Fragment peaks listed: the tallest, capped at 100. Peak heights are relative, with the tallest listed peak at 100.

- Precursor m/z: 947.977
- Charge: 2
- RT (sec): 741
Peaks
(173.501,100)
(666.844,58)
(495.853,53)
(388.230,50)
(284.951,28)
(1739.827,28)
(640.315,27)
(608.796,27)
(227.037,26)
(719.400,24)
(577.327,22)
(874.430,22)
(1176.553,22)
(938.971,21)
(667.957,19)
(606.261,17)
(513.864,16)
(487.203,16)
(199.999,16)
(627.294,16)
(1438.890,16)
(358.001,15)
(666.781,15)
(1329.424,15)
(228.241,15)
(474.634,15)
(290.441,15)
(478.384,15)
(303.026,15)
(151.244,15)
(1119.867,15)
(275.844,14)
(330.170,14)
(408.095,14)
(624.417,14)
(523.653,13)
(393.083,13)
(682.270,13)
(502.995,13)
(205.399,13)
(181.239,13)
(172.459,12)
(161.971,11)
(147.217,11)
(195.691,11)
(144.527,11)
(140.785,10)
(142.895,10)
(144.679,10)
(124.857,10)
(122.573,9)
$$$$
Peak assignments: [(388.230, "y3 +NVR"), (640.315, "y5 +HD"), (874.430, "y7 +PH"), (1176.553, "y10 +TSN"), (577.327, "b4"), (719.400, "b6 +AA"), (938.971, "p-H2O 2+")]
Leading candidate: (+304.21)-GGSAAATSNPHHDNVR, probability 0.90
Mods: a TMTpro tag on the N-terminus; Elemental formula: C71[13C]7H124N26[15N]2O27; Matched intensity: 19%; Bonds covered: 5 of 15; Residues the ladder does not order: G1-A4, T7-N9, P10-H11, H12-D13, N14-R16

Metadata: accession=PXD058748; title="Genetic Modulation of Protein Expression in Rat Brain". Material from Rattus norvegicus was analysed. Sample conditions: material: whole brain. The sample was digested using trypsin. Setup: Orbitrap Fusion, HCD.